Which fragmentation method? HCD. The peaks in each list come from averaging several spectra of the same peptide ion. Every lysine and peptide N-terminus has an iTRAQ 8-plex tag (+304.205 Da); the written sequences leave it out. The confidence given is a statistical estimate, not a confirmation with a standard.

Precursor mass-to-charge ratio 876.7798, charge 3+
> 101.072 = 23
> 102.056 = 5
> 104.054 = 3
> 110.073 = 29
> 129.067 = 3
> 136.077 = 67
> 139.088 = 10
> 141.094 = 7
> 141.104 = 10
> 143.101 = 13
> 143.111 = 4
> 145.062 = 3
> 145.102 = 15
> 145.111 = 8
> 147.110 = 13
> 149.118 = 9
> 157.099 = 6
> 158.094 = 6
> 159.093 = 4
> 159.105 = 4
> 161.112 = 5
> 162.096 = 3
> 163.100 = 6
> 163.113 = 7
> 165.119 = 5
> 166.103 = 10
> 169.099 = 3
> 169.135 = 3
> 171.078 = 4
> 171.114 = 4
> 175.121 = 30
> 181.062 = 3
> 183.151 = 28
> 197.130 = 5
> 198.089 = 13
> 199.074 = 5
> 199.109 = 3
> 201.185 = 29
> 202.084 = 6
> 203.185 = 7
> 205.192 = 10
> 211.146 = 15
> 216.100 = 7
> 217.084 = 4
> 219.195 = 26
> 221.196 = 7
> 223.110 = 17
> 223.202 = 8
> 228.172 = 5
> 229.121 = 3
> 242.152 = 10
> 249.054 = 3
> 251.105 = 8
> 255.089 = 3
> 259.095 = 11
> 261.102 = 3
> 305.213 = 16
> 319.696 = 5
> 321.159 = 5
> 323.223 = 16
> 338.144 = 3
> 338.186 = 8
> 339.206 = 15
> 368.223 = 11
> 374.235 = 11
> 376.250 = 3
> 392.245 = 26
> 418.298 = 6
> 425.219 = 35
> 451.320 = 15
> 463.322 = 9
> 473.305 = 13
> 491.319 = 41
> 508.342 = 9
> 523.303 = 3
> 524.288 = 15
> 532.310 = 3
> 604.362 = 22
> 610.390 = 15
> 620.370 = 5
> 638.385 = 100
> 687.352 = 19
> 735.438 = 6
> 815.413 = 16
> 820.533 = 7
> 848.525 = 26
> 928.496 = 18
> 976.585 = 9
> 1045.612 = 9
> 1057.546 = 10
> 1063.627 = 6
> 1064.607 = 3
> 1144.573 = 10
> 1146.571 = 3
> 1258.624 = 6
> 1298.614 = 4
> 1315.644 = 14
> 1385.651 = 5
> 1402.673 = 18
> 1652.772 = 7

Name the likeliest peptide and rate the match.
* SVFPIQSYSGNSELQYVSYR - high, 99%

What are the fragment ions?
175.121 y1, 338.186 y2, 425.219 y3, 524.288 y4, 687.352 y5, 815.413 y6, 928.496 y7, 1057.546 y8, 1144.573 y9, 1258.624 y10, 1315.644 y11, 1402.673 y12, 1652.772 y14, 392.245 b1, 491.319 b2, 638.385 b3, 735.438 b4, 848.525 b5, 976.585 b6, 1063.627 b7, 158.094 y1-NH3, 321.159 y2-NH3, 1298.614 y11-NH3, 1385.651 y12-NH3, 473.305 b2-H2O, 620.370 b3-H2O, 1045.612 b7-H2O, 463.322 a2, 610.390 a3, 820.533 a5, 145.062 int(SG), 183.151 int(PI-CO), 198.089 int(QS-H2O), 199.074 int(SE-H2O), 202.084 int(NS), 211.146 int(PI), 216.100 int(QS), 217.084 int(SE), 223.110 int(SY-CO), 242.152 int(IQ), 251.105 int(SY), 338.144 int(SYS), 339.206 int(PIQ), 101.072 imm(Q), 102.056 imm(E), 136.077 imm(Y), 305.213 intact tag

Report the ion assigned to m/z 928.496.
The peak at m/z 928.496 is y7: the last 7 residues (LQYVSYR), charge 1+.

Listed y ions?
y1, y2, y3, y4, y5, y6, y7, y8, y9, y10, y11, y12 and y14.

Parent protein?
DNA-directed RNA polymerase subunit beta (rpoB, P0A8V2), residues 55 to 74.

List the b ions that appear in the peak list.
b1, b2, b3, b4, b5, b6 and b7.